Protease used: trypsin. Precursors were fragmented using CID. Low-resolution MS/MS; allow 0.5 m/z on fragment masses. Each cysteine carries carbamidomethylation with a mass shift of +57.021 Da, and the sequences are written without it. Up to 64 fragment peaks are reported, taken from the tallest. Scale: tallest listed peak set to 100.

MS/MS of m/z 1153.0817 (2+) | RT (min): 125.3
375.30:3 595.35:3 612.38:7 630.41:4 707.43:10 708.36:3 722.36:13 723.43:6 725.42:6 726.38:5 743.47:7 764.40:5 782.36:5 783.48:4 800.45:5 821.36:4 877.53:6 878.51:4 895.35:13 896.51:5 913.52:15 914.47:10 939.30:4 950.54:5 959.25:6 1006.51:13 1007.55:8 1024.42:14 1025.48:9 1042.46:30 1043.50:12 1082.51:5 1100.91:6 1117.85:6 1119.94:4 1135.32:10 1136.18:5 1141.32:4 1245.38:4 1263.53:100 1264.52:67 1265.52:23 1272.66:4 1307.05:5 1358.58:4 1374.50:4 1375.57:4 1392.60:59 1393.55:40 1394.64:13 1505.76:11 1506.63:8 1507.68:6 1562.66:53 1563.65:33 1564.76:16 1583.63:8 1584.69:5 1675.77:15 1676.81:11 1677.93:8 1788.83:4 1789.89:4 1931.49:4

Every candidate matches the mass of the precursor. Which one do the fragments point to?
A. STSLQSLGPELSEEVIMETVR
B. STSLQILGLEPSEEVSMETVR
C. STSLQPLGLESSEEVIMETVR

B fits best. b and y ions matched in the spectrum: 4 for A, 19 for B and 4 for C.

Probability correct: 99%
Fragment matches: y3 = 375.30; b6-H2O = 612.38; b6 = 630.41; y6 = 722.36; y6 isotope = 723.43; b7-H2O = 725.42; b7 = 743.47; b8-H2O = 782.36; b8 = 800.45; y7 = 821.36; b9-H2O or y16 2+ = 895.35; b9 = 913.52; b9 isotope = 914.47; y8 = 950.54; y18-H2O 2+ = 1006.51; b10-H2O = 1024.42; b10 = 1042.46; b10 isotope = 1043.50; y11 = 1263.53; y11 isotope = 1264.52; y12-H2O = 1374.50; y12 = 1392.60; y12 isotope = 1393.55; y13 = 1505.76; y13 isotope = 1506.63; y14 = 1562.66; y14 isotope = 1563.65; b15 = 1583.63; b15 isotope = 1584.69; y15 = 1675.77; y15 isotope = 1676.81; y16 = 1788.83; y16 isotope = 1789.89